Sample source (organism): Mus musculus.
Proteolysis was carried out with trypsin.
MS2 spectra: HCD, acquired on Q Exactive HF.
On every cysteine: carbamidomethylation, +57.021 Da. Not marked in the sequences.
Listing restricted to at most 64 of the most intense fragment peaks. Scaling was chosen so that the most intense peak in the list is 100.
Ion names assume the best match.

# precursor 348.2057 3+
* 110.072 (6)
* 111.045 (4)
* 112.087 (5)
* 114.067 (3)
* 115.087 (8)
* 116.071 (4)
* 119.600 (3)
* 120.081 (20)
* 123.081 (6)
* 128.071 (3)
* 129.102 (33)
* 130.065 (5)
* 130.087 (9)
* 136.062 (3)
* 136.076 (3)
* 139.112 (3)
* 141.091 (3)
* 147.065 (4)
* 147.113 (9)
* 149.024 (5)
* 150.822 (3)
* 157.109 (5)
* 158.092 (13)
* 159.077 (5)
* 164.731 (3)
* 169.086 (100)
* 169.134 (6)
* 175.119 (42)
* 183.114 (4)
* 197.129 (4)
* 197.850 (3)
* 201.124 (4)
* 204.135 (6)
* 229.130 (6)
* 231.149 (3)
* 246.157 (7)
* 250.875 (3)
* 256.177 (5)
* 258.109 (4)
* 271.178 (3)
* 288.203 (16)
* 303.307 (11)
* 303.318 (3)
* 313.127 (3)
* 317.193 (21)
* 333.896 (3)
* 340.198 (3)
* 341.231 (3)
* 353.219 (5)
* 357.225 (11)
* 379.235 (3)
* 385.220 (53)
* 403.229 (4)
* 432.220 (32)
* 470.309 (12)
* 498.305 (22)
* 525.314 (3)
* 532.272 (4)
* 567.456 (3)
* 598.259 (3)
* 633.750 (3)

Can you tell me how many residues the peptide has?
Residues: 9.

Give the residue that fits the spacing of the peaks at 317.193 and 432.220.
The interval measures 115.027 and matches aspartate (D), residue mass 115.027.

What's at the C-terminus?
R, that is, arginine.

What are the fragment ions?
112.087 immonium R-NH3
157.109 y1-H2O+
158.092 y1-NH3+
175.119 y1+
229.130 y2-NH3+
246.157 y2+
256.177 b2+
258.109 internal DAA
317.193 y3+
357.225 a3+
385.220 b3+
432.220 y4+
470.309 a4+
498.305 b4+

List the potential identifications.
1. RVELLDAAR [very strong, 99%]